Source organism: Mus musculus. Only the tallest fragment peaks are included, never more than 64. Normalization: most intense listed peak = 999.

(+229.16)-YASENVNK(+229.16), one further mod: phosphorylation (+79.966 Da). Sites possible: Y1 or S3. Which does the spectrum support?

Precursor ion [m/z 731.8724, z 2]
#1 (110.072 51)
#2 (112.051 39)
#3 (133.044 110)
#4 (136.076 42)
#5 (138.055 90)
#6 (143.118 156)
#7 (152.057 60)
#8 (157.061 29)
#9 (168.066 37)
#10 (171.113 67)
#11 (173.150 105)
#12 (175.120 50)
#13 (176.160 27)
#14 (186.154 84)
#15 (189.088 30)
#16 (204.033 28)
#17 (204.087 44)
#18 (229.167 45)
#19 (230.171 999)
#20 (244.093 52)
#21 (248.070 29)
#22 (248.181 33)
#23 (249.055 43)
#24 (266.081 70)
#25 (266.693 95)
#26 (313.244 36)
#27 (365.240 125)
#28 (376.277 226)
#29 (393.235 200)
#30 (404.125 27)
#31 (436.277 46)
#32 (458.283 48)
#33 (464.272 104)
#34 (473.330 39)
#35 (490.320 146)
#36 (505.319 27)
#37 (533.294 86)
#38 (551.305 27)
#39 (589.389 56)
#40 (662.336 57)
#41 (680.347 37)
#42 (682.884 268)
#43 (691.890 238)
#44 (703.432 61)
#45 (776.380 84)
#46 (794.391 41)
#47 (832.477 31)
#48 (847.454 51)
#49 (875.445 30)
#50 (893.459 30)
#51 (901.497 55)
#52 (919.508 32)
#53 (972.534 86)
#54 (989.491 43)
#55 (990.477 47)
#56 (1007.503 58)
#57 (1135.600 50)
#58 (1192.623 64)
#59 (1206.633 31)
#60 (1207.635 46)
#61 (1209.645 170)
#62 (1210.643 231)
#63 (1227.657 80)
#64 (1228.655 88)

site: S3 | peptide: (+229.16)-YAS(+79.97)ENVNK(+229.16). The modification must be on S3, not on Y1, to fit b1 at 393.235 and b2 at 464.272.

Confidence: very high, 99%
Peak assignments:
- y1, 376.277
- y2, 490.320
- y3, 589.389
- y4, 703.432
- y5, 832.477
- b1, 393.235
- b2, 464.272
- y6-H3PO4, 901.497
- y7-H3PO4, 972.534
- b3-H3PO4, 533.294
- b4-H3PO4, 662.336
- b5-H3PO4, 776.380
- b6-H3PO4, 875.445
- b7-H3PO4, 989.491
- a1, 365.240
- a2, 436.277
- p-H3PO4^2, 682.884
- imm. Y, 136.076
- whole tag, 230.171